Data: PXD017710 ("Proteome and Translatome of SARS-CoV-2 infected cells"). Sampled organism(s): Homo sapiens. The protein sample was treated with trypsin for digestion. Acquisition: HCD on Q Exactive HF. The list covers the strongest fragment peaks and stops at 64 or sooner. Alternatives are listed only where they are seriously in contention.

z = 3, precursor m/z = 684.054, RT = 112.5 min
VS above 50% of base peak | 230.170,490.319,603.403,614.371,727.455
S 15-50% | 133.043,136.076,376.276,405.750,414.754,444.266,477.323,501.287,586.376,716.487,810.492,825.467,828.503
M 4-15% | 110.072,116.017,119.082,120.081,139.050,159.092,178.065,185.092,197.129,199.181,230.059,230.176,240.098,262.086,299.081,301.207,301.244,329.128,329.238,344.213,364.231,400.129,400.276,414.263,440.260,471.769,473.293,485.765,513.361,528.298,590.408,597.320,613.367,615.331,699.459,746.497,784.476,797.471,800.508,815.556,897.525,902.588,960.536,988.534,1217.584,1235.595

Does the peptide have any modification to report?
Yes. To report: a TMT 6/10/11-plex tag on the N-terminus, carbamidomethylation on C7, carbamidomethylation on C8 and a TMT 6/10/11-plex tag on K14.

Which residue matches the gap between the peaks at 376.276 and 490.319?
The gap equals 114.043 and corresponds to asparagine (N), which has a residue mass of 114.043.

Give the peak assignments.
376.28 y1 +K(tmt), 490.32 y2 +N, 603.40 y3 +I, 716.49 y4 +L, 815.56 y5 +V, 902.59 y6 +S, 329.24 b1 +(tmt)-V, 444.27 b2 +D, 501.29 b3 +G, 614.37 b4 +L, 727.46 b5 +L, 828.50 b6 +T, 988.53 b7 +C(cam), 1235.60 b9 +C(cam)S, 586.38 y3-NH3, 699.46 y4-NH3, 810.49 b6-H2O, 1217.58 b9-H2O, 301.24 a1, 473.29 a3, 800.51 a6, 960.54 a7, 262.09 int TC(cam), 133.04 Imm-C(cam), 230.17 whole tag

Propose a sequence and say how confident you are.
- (tmt)-VDGLLTC(cam)C(cam)SVLINK(tmt) (confident)

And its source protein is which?
N(G),N(G)-dimethylarginine dimethylaminohydrolase 1 (DDAH1, O94760), residues 268 to 281.

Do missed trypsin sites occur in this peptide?
It has none.

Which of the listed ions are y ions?
y1, y2, y3, y4, y5 and y6.